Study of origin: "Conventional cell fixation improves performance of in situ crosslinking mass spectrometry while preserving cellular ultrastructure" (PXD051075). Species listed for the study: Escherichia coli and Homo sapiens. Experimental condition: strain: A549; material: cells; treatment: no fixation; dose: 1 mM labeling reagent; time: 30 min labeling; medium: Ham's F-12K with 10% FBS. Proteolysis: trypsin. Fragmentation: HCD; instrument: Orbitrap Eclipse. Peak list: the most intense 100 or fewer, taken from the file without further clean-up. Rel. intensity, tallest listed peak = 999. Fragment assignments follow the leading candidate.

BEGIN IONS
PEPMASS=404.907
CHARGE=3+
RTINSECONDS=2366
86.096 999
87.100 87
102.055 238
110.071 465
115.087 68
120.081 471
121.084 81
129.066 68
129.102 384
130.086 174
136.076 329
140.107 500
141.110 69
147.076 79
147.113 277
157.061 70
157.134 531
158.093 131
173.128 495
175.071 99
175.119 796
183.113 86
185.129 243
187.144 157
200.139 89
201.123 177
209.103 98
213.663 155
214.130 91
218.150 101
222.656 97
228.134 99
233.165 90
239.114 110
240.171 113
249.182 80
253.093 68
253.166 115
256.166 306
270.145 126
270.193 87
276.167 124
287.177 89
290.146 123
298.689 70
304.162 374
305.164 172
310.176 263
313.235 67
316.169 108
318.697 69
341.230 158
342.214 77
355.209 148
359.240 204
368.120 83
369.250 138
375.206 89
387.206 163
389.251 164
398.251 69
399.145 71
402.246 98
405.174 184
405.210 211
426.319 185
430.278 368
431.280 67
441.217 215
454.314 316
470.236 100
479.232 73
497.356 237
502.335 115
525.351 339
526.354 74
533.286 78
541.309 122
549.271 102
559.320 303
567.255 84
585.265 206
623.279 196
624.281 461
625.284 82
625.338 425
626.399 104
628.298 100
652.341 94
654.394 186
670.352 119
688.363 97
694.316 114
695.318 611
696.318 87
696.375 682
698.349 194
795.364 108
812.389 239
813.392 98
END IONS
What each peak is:
imm L/I: 86.096
imm L/I iso1: 87.100
imm E: 102.055
y1-NH3+: 158.093
y1+: 175.119
b2-NH3+: 253.166
internal ALA: 256.166
b2+: 270.193
a3+: 313.235
b6-H2O++: 318.697
b3+: 341.230
y2-NH3+: 342.214
y2+: 359.240
a4+: 426.319
y3+: 430.278
y3+ iso1: 431.280
b4+: 454.314
a5+: 497.356
b5+: 525.351
b5+ iso1: 526.354
y4-H2O+: 541.309
y4+: 559.320
a6+: 626.399
b6+: 654.394
y5-H2O+: 670.352
y5+: 688.363
Likeliest peptide: LRALAEEAK[+56.0262]R
How sure: probable, 90%
Monoisotopic mass: 1211.6986 Da | Share of listed intensity explained: 30% | Backbone bonds with an ion: 8 of 9 | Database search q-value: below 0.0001 | Source protein: Plectin (PLEC, Q15149) | Protein positions: 1943-1952 | Observed mass: 1211.699 Da | Residues the ladder does not order: L1-R2